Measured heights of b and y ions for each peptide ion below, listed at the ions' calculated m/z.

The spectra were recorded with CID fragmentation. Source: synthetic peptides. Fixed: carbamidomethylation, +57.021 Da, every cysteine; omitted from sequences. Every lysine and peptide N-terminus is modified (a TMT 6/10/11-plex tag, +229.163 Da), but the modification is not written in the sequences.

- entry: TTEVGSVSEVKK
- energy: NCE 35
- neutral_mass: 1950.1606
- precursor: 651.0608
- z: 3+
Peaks
331.218  160 "b1"
367.270  80 "y2++"
376.276  519 "y1"
416.805  799 "y3++"
432.266  120 "b2"
481.326  160 "y4++"
524.842  320 "y5++"
561.308  639 "b3"
574.376  200 "y6++"
617.892  320 "y7++"
646.403  40 "y8++"
660.377  280 "b4"
695.937  919 "y9++"
717.398  200 "b5"
733.534  360 "y2"
760.458  280 "y10++"
788.453  719 "b11++"
804.430  240 "b6"
810.982  999 "y11++"
832.602  240 "y3"
903.498  160 "b7"
961.645  80 "y4"
990.531  120 "b8"
1048.677  240 "y5"
1119.573  200 "b9"
1147.745  80 "y6"
1218.641  40 "b10"
1234.777  40 "y7"
1291.799  80 "y8"

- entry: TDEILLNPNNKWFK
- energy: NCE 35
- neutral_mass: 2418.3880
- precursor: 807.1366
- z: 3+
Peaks
331.218  50 "b1"
376.276  320 "y1"
446.245  310 "b2"
523.344  190 "y2"
533.844  130 "y4++"
575.287  200 "b3"
590.866  599 "y5++"
688.371  480 "b4"
696.414  999 "y7++"
709.423  300 "y3"
753.435  370 "y8++"
855.993  100 "b11++"
866.519  180 "y10++"
914.540  340 "b6"
923.061  220 "y11++"
949.033  220 "b12++"
987.582  330 "y12++"
1022.567  190 "b13++"
1028.583  460 "b7"
1045.096  170 "y13++"
1066.681  100 "y4"
1125.635  70 "b8"
1180.724  60 "y5"
1239.678  50 "b9"
1294.767  20 "y6"
1391.820  60 "y7"
1505.863  40 "y8"
1618.947  10 "y9"

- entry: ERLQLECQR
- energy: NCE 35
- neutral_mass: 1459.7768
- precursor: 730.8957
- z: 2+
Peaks
359.213  500 "b1"
417.200  500 "y6++"
463.208  999 "y3"
551.793  999 "y8++"
946.477  500 "y7"
998.583  999 "b6"

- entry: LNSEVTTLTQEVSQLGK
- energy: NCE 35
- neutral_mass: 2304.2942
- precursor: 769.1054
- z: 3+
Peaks
343.254  33 "b1"
376.276  492 "y1"
430.774  999 "y6++"
433.297  704 "y2"
457.297  16 "b2"
544.329  33 "b3"
546.381  410 "y3"
666.390  16 "y10++"
673.372  115 "b4"
674.440  131 "y4"
716.914  49 "y11++"
761.472  115 "y5"
772.440  147 "b5"
860.540  49 "y6"
873.488  66 "b6"
974.536  49 "b7"
982.031  33 "y16++"
989.583  33 "y7"
1087.620  131 "b8"
1117.641  16 "y8"
1188.667  66 "b9"
1218.689  16 "y9"
1316.726  33 "b10"

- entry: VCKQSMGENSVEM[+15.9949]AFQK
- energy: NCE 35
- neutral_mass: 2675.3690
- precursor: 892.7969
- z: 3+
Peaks
376.276  500 "y1"
487.797  333 "b4++"
504.334  500 "y2"
531.312  166 "b5++"
596.833  333 "b6++"
651.403  666 "y3"
689.865  500 "b8++"
714.356  166 "y10++"
722.440  666 "y4"
746.886  666 "b9++"
790.402  999 "b10++"
839.936  999 "b11++"
851.903  166 "y13++"
869.475  166 "y5"
904.458  999 "b12++"
977.975  666 "b13++"
998.518  500 "y6"
1013.494  666 "b14++"
1087.028  500 "b15++"
1094.561  166 "y15++"
1151.057  333 "b16++"
1192.658  333 "b6"
1298.661  166 "y9"

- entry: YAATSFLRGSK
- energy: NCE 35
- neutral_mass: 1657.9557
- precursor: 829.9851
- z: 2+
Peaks
376.276  339 "y1"
393.234  641 "b1"
395.261  75 "y5++"
463.308  189 "y2"
464.271  679 "b2"
512.311  151 "y7++"
520.329  735 "y3"
535.308  603 "b3"
562.835  57 "y8++"
570.324  132 "b8++"
598.353  113 "y9++"
598.835  170 "b9++"
633.872  320 "y10++"
636.355  377 "b4"
642.351  264 "b10++"
676.430  189 "y4"
723.387  377 "b5"
789.514  509 "y5"
870.456  207 "b6"
936.583  226 "y6"
983.540  339 "b7"
1023.615  584 "y7"
1124.662  622 "y8"
1139.641  509 "b8"
1195.700  698 "y9"
1196.662  452 "b9"
1266.737  999 "y10"
1283.695  283 "b10"

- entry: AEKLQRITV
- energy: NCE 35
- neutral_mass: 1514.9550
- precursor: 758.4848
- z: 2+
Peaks
301.207  60 "b1"
430.250  140 "b2"
450.800  30 "b4++"
488.319  60 "y4"
514.829  110 "b5++"
543.863  869 "y7++"
592.879  999 "b6++"
608.385  60 "y8++"
616.378  60 "y5"
649.421  430 "b7++"
699.945  689 "b8++"
729.462  140 "y6"
787.508  70 "b3"
900.592  80 "b4"
1028.651  100 "b5"
1086.720  120 "y7"
1215.762  90 "y8"

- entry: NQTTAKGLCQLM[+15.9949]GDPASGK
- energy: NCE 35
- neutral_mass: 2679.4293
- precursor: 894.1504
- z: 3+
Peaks
433.297  37 "y2"
520.329  37 "y3"
551.835  37 "b6++"
636.887  74 "b8++"
688.419  888 "y5"
716.903  37 "b9++"
780.932  185 "b10++"
803.446  37 "y6"
837.474  222 "b11++"
860.468  148 "y7"
910.992  37 "b12++"
939.503  37 "b13++"
997.016  999 "b14++"
1007.503  37 "y8"

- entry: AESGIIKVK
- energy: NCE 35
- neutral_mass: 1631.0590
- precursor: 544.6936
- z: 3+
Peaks
188.642  50 "y1++"
301.207  170 "b1"
376.276  739 "y1"
416.805  250 "y3++"
430.250  460 "b2"
473.347  519 "y4++"
475.344  390 "y2"
517.282  999 "b3"
529.889  360 "y5++"
558.399  260 "y6++"
574.303  400 "b4"
579.368  969 "b7++"
601.915  609 "y7++"
628.903  639 "b8++"
666.437  639 "y8++"
687.387  300 "b5"
800.472  160 "b6"
832.602  150 "y3"
945.686  80 "y4"
1157.729  20 "b7"